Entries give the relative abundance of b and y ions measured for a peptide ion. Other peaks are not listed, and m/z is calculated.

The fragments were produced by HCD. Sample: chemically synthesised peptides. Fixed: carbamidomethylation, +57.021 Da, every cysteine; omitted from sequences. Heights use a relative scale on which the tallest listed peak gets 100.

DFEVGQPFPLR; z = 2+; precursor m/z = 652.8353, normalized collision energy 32
peak_mz:175.119 | RelativeIntensity:9 | ann:y1
peak_mz:263.103 | RelativeIntensity:73 | ann:b2
peak_mz:288.203 | RelativeIntensity:1 | ann:y2
peak_mz:315.192 | RelativeIntensity:2 | ann:y5²⁺
peak_mz:385.256 | RelativeIntensity:23 | ann:y3
peak_mz:392.145 | RelativeIntensity:62 | ann:b3
peak_mz:491.214 | RelativeIntensity:6 | ann:b4
peak_mz:532.324 | RelativeIntensity:4 | ann:y4
peak_mz:548.235 | RelativeIntensity:3 | ann:b5
peak_mz:629.377 | RelativeIntensity:100 | ann:y5
peak_mz:757.436 | RelativeIntensity:9 | ann:y6
peak_mz:814.457 | RelativeIntensity:86 | ann:y7
peak_mz:913.525 | RelativeIntensity:35 | ann:y8
peak_mz:1042.568 | RelativeIntensity:16 | ann:y9

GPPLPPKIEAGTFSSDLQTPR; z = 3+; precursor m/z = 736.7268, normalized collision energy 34
peak_mz:155.081 | RelativeIntensity:53 | ann:b2
peak_mz:175.119 | RelativeIntensity:23 | ann:y1
peak_mz:252.134 | RelativeIntensity:51 | ann:b3
peak_mz:272.172 | RelativeIntensity:20 | ann:y2
peak_mz:365.218 | RelativeIntensity:15 | ann:b4
peak_mz:373.219 | RelativeIntensity:15 | ann:y3
peak_mz:462.271 | RelativeIntensity:3 | ann:b5
peak_mz:501.278 | RelativeIntensity:16 | ann:y4
peak_mz:614.362 | RelativeIntensity:38 | ann:y5
peak_mz:729.389 | RelativeIntensity:17 | ann:y6
peak_mz:816.421 | RelativeIntensity:33 | ann:y7
peak_mz:825.428 | RelativeIntensity:5 | ann:y15²⁺
peak_mz:873.955 | RelativeIntensity:12 | ann:y16²⁺
peak_mz:903.453 | RelativeIntensity:51 | ann:y8
peak_mz:922.481 | RelativeIntensity:100 | ann:y17²⁺
peak_mz:929.545 | RelativeIntensity:3 | ann:b9
peak_mz:1000.583 | RelativeIntensity:3 | ann:b10
peak_mz:1027.549 | RelativeIntensity:5 | ann:y19²⁺
peak_mz:1050.521 | RelativeIntensity:16 | ann:y9
peak_mz:1057.604 | RelativeIntensity:4 | ann:b11
peak_mz:1151.569 | RelativeIntensity:4 | ann:y10
peak_mz:1158.652 | RelativeIntensity:6 | ann:b12
peak_mz:1208.591 | RelativeIntensity:13 | ann:y11
peak_mz:1279.628 | RelativeIntensity:10 | ann:y12
peak_mz:1408.670 | RelativeIntensity:11 | ann:y13
peak_mz:1521.754 | RelativeIntensity:6 | ann:y14
peak_mz:1649.849 | RelativeIntensity:2 | ann:y15
peak_mz:1746.902 | RelativeIntensity:4 | ann:y16

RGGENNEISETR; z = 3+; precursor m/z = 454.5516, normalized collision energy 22
peak_mz:175.119 | RelativeIntensity:1 | ann:y1
peak_mz:214.130 | RelativeIntensity:1 | ann:b2
peak_mz:246.624 | RelativeIntensity:5 | ann:y4²⁺
peak_mz:271.151 | RelativeIntensity:2 | ann:b3
peak_mz:276.167 | RelativeIntensity:9 | ann:y2
peak_mz:303.166 | RelativeIntensity:6 | ann:y5²⁺
peak_mz:314.644 | RelativeIntensity:8 | ann:b6²⁺
peak_mz:379.165 | RelativeIntensity:24 | ann:b7²⁺
peak_mz:400.194 | RelativeIntensity:6 | ann:b4
peak_mz:405.209 | RelativeIntensity:8 | ann:y3
peak_mz:479.223 | RelativeIntensity:2 | ann:b9²⁺
peak_mz:492.241 | RelativeIntensity:100 | ann:y4
peak_mz:514.237 | RelativeIntensity:14 | ann:b5
peak_mz:605.325 | RelativeIntensity:58 | ann:y5
peak_mz:628.280 | RelativeIntensity:27 | ann:b6
peak_mz:734.368 | RelativeIntensity:6 | ann:y6
peak_mz:757.322 | RelativeIntensity:44 | ann:b7
peak_mz:870.406 | RelativeIntensity:2 | ann:b8

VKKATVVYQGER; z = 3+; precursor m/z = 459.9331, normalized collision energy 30
peak_mz:175.119 | RelativeIntensity:16 | ann:y1
peak_mz:181.095 | RelativeIntensity:6 | ann:y3²⁺
peak_mz:228.171 | RelativeIntensity:4 | ann:b2
peak_mz:245.124 | RelativeIntensity:3 | ann:y4²⁺
peak_mz:304.162 | RelativeIntensity:2 | ann:y2
peak_mz:314.213 | RelativeIntensity:7 | ann:b6²⁺
peak_mz:326.656 | RelativeIntensity:15 | ann:y5²⁺
peak_mz:356.266 | RelativeIntensity:2 | ann:b3
peak_mz:361.183 | RelativeIntensity:62 | ann:y3
peak_mz:363.747 | RelativeIntensity:10 | ann:b7²⁺
peak_mz:376.190 | RelativeIntensity:2 | ann:y6²⁺
peak_mz:427.303 | RelativeIntensity:3 | ann:b4
peak_mz:445.279 | RelativeIntensity:3 | ann:b8²⁺
peak_mz:489.242 | RelativeIntensity:74 | ann:y4
peak_mz:509.308 | RelativeIntensity:1 | ann:b9²⁺
peak_mz:528.350 | RelativeIntensity:14 | ann:b5
peak_mz:575.814 | RelativeIntensity:7 | ann:y10²⁺
peak_mz:627.419 | RelativeIntensity:36 | ann:b6
peak_mz:639.862 | RelativeIntensity:6 | ann:y11²⁺
peak_mz:652.305 | RelativeIntensity:100 | ann:y5
peak_mz:726.487 | RelativeIntensity:16 | ann:b7
peak_mz:751.373 | RelativeIntensity:20 | ann:y6
peak_mz:850.442 | RelativeIntensity:2 | ann:y7
peak_mz:889.551 | RelativeIntensity:2 | ann:b8
peak_mz:951.489 | RelativeIntensity:1 | ann:y8
peak_mz:1022.527 | RelativeIntensity:2 | ann:y9